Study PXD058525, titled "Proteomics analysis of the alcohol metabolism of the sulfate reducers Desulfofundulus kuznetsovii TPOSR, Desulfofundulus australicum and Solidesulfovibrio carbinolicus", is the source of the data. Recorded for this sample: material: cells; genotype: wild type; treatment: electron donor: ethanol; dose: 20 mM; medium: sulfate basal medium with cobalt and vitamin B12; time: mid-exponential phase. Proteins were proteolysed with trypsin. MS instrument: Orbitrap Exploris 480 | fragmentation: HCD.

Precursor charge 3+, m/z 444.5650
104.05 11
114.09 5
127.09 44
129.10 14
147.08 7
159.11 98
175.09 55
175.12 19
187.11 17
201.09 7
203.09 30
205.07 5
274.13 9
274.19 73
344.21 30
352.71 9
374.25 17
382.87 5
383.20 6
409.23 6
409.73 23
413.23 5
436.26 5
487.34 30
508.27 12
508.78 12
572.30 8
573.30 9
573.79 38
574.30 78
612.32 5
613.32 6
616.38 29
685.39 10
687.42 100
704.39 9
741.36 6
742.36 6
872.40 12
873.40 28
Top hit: SVMEKRPDDVR, probability 90%
Calculated monoisotopic mass: 1330.6663 Da
Precursor error: +5.1 ppm
Explained intensity: 25%
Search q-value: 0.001
Observed mass: 1330.673 Da
Residues whose order the peaks leave open: S1-V2, M3-D9
Labelled peaks:
175.12 → y1
274.19 → y2
573.30 → y9²⁺
187.11 → b2
159.11 → a2
104.05 → immonium M